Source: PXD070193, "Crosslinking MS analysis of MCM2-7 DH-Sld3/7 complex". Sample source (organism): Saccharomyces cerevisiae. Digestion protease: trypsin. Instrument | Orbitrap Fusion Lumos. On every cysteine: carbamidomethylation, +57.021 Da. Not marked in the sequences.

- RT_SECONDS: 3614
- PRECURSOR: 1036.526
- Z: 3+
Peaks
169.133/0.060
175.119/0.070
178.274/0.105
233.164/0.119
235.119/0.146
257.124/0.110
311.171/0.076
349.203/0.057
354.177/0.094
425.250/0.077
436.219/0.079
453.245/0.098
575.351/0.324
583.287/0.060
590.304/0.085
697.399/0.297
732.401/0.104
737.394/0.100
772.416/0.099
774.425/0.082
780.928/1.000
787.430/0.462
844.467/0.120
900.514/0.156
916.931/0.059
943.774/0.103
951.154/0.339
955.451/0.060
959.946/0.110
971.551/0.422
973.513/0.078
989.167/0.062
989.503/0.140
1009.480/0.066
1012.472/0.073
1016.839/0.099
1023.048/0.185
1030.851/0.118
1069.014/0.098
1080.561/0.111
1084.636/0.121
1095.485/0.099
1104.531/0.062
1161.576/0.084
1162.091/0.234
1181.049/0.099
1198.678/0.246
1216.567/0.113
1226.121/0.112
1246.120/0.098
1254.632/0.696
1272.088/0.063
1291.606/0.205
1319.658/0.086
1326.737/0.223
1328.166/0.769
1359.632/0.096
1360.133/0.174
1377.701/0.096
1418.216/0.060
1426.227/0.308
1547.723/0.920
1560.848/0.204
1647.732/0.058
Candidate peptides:
1) AANPVFGQYDVNRDPHQNIALPDSLLSR (confidence 98%)
Modifications: none
Bonds covered: 20 of 27
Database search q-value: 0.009
Organism: Saccharomyces cerevisiae
Termini: one end was not made by the enzyme
Residues whose order the peaks leave open: N12-D14, P22-D23, S24-S27
Fragment assignments:
y1	175.119
internal PH	235.119
b3	257.124
internal NPV	311.171
b4	354.177
a5	425.250
b5-NH3	436.219
b5	453.245
y5	575.351
b6-NH3	583.287
internal PHQNI	590.304
y13(2+)	732.401
y14-NH3(2+)	772.416
y14(2+)	780.928
y7	787.430
y8	900.514
y25(3+)	951.154
b17(2+)	955.451
y9	971.551
y17(2+)	973.513
y26(3+)	989.167
y26(3+) 13C	989.503
b18(2+)	1012.472
y18(2+)	1023.048
parent-NH3(3+)	1030.851
b19(2+)	1069.014
y19(2+)	1080.561
y10	1084.636
b20(2+)	1104.531
y20(2+)	1162.091
y11	1198.678
y21(2+)	1226.121
y22-NH3(2+)	1246.120
y22(2+)	1254.632
y23-NH3(2+)	1319.658
y12	1326.737
y23(2+)	1328.166
y24(2+)	1377.701
y25(2+)	1426.227
b14	1547.723
y14	1560.848